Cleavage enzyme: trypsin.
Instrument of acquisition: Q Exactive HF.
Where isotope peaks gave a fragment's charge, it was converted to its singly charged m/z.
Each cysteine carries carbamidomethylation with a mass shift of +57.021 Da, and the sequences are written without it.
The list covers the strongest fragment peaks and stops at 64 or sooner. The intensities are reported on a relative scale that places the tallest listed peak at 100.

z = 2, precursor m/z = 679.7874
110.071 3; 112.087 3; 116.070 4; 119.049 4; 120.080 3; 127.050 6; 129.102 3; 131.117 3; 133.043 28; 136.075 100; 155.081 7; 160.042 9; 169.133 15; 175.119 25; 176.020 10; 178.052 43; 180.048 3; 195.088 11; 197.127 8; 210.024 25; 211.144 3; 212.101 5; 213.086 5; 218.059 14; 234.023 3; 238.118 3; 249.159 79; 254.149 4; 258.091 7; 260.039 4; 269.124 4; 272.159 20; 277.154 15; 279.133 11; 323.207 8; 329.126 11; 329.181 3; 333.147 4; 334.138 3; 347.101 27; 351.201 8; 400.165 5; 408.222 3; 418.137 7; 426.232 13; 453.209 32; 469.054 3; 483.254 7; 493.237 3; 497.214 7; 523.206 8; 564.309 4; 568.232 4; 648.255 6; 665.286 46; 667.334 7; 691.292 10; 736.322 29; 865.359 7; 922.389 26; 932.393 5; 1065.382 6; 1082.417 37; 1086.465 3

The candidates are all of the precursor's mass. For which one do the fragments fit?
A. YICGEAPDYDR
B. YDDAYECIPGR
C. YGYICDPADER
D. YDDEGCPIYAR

Candidate A, YICGEAPDYDR.

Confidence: 99%
Ions assigned:
136.075,Imm-Y
249.159,a2
665.286,y5
1082.417,y9
453.209,y3
736.322,y6
133.043,Imm-C(cam)
347.101,internal CGE
922.389,y8
175.119,y1
277.154,b2
218.059,internal CG
865.359,y7
418.137,internal CGEA
1065.382,y9-NH3
648.255,y5-NH3
213.086,internal PD
568.232,y4
333.147,y5^2
112.087,Imm-R-NH3